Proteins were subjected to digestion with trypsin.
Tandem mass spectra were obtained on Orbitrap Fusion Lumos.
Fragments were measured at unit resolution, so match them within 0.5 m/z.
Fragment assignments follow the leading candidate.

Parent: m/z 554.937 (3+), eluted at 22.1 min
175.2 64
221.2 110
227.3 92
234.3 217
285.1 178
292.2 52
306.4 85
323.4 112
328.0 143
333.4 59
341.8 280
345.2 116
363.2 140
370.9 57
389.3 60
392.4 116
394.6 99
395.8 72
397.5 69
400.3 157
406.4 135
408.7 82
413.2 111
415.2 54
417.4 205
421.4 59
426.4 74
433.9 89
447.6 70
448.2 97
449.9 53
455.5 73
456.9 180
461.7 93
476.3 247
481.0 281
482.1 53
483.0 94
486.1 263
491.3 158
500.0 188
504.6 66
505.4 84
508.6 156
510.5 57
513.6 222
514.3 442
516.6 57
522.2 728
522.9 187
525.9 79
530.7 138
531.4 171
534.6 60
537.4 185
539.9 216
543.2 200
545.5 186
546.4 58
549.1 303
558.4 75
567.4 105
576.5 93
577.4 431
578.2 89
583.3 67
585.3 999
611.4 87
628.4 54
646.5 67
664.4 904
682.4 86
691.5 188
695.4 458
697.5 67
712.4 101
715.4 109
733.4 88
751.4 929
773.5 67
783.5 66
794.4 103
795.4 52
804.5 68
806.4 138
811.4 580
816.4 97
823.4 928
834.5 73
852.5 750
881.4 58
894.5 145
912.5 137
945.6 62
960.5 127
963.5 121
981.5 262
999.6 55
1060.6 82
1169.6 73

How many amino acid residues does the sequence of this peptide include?
15 residues long.

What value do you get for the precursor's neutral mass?
1661.789 Da, i.e. (m/z − 1.00728) × 3.

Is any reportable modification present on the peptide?
No modifications to list.

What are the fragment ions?
m/z 234.3: y2+
m/z 341.8: b6++
m/z 345.2: y3-H2O+
m/z 363.2: y3+
m/z 400.3: b3+
m/z 406.4: b7++
m/z 456.9: b8++
m/z 476.3: y4+
m/z 491.3: y9++ or b9-H2O++
m/z 514.3: b4+
m/z 522.2: y14+++
m/z 539.9: y10++
m/z 549.1: precursor-H2O+++
m/z 577.4: y5+
m/z 578.2: y5+ M+1
m/z 585.3: b5+
m/z 646.5: y6-H2O+
m/z 664.4: y6+
m/z 682.4: b6+
m/z 715.4: b13++
m/z 751.4: y7+
m/z 773.5: y14-H2O++
m/z 811.4: b7+
m/z 834.5: y8-H2O+
m/z 852.5: y8+
m/z 912.5: b8+
m/z 981.5: y9+
m/z 999.6: b9+
m/z 1169.6: b11-H2O+

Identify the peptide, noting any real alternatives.
VYHNAPETSSTIESK
Certainty: 99%